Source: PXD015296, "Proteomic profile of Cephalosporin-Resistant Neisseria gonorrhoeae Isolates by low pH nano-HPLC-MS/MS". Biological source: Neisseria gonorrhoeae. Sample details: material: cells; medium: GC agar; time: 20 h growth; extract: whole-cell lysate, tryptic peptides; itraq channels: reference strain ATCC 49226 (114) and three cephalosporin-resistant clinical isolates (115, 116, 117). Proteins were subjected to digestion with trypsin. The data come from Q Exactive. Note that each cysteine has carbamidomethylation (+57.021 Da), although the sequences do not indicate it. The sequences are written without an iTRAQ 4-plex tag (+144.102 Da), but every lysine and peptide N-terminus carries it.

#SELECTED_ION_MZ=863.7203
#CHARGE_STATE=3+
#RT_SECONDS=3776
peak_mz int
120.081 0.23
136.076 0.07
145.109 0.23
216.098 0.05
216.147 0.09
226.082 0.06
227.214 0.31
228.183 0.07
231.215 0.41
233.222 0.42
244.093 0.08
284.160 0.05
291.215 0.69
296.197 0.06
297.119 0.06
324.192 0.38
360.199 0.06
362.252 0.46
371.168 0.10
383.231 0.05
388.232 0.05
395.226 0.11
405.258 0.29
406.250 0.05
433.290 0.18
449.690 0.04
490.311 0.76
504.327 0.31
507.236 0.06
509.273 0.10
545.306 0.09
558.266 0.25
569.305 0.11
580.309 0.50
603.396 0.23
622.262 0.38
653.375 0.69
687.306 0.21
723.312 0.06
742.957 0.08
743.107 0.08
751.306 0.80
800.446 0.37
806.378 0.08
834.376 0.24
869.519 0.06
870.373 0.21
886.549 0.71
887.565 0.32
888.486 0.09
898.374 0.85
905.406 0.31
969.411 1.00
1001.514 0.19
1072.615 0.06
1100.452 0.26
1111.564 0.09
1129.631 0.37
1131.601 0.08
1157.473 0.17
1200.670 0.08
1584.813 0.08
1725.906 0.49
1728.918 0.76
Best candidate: TNM(ox)DEFAMGSTNENSFYGAAK
Chance of being right: 99%
Monoisotopic mass: 2588.1403 Da; Error: -0.5 ppm; Matched intensity: 53%; Bond coverage: 15 of 20
Assignments:
120.081: imm. F
136.076: imm. Y
145.109: cleaved tag
216.098: internal TN
226.082: internal NE-H2O
244.093: internal NE
291.215: y1
360.199: b2
362.252: y2
433.290: y3
490.311: y4
507.236: b3
558.266: b4-CH4SO
622.262: b4
653.375: y5
687.306: b5-CH4SO
723.312: a5
751.306: b5
800.446: y6
834.376: b6-CH4SO
870.373: a6
898.374: b6
969.411: b7
1001.514: y8
1100.452: b8
1157.473: b9